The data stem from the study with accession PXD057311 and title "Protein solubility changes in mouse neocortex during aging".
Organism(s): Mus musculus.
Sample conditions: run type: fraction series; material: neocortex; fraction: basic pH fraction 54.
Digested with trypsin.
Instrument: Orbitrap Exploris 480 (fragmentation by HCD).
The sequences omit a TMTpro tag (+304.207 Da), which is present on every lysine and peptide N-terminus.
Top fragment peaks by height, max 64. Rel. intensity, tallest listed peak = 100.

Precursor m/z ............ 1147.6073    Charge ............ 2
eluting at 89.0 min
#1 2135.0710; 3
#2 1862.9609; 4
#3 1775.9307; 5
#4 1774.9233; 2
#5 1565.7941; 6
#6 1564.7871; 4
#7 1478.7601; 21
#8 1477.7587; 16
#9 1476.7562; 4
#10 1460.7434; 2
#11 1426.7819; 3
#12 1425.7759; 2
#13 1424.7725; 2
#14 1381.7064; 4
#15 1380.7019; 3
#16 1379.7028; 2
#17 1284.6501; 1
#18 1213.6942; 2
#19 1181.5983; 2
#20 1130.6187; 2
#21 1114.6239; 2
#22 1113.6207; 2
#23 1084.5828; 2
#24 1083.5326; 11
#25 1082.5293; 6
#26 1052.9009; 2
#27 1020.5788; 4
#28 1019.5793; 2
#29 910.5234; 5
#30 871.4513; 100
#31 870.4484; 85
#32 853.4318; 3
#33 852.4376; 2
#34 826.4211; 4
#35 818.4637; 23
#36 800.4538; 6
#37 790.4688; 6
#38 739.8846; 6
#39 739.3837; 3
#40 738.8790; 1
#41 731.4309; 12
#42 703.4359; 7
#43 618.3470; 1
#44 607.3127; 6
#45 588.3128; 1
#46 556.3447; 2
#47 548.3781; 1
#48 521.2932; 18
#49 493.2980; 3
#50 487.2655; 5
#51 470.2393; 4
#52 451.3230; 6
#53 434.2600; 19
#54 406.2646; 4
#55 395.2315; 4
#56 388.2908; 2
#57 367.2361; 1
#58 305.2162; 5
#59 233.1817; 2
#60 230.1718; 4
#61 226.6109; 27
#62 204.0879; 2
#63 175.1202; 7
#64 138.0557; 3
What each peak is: y(1) = 175.1202, y(5) = 487.2655, y(6) = 588.3128, y(10) = 870.4484, y(12) = 1082.5293, y(13) = 1181.5983, y(15) = 1379.7028, y(16) = 1476.7562, y(16)++ = 738.8790, b(1) = 434.2600, b(2) = 521.2932, b(3) = 618.3470, b(4) = 731.4309, b(5) = 818.4637, b(8) = 1113.6207, b(11) = 1424.7725, y(5)-NH3 = 470.2393, y(10)-H2O = 852.4376, b(5)-H2O = 800.4538, a(1) = 406.2646, a(2) = 493.2980, a(4) = 703.4359, a(5) = 790.4688, internal PLSP = 395.2315, internal PPTVPD = 607.3127, whole tag = 305.2162, b(8) isotope = 1114.6239, y(15) isotope = 1380.7019, y(15) 2nd isotope = 1381.7064, b(11) isotope = 1425.7759, b(11) 2nd isotope = 1426.7819
Top hit: ESPLSPPTVPDPGGATPGSAR
Estimated probability: 0.99
Alternatives: -
Molecular formula: C93[13C]7H161N25[15N]2O34
Calculated monoisotopic mass: 2293.1875 Da
Mass error: +5.5 ppm
Cleavages seen: 12 of 20
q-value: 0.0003
Source protein: Centrosomal protein of 170 kDa protein B (Cep170b, Q80U49)
Protein positions: 977-997
Species: Mus musculus
Precursor neutral mass: 2293.200 Da
Residues whose order the peaks leave open: P7-T8, P10-D11, P12-A15, P17-A20